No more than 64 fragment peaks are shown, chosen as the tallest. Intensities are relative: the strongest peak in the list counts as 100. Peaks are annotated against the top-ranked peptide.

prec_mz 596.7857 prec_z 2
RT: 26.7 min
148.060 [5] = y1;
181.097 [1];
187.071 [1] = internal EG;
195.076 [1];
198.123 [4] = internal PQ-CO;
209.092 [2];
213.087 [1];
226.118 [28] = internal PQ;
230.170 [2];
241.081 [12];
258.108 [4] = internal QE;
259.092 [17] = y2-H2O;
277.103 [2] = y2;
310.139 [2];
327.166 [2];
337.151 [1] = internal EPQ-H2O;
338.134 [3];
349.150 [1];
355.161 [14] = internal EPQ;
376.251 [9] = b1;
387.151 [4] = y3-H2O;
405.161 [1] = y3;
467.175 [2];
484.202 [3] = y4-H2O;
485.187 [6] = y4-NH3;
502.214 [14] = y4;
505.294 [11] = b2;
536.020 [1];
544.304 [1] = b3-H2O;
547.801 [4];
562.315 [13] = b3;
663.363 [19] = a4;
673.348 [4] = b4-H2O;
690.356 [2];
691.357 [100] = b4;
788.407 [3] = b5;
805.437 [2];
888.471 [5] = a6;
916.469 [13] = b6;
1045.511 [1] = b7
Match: [TMTpro]-AEGEPQEE
Confidence: confident, 99%
Not ruled out: none
Modifications: a TMTpro tag on the N-terminus
Formula: C43[13C]7H78N10[15N]2O21
Monoisotopic mass: 1191.5580 Da
Mass error: -1.0 ppm
Protein: Bcl-2-associated transcription factor 1 (BCLAF1, Q9NYF8)
Organism: Homo sapiens

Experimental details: Origin (species): Homo sapiens. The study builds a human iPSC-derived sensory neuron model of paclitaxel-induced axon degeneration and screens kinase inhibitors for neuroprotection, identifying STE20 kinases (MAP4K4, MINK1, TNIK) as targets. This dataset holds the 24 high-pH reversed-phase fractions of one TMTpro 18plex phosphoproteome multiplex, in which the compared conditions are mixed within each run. Sample details: run type: fraction series; extract: Fe-NTA phosphopeptide enrichment; fraction: 16. Proteolytic enzyme: trypsin. Recorded with HCD fragmentation (instrument: Orbitrap Ascend).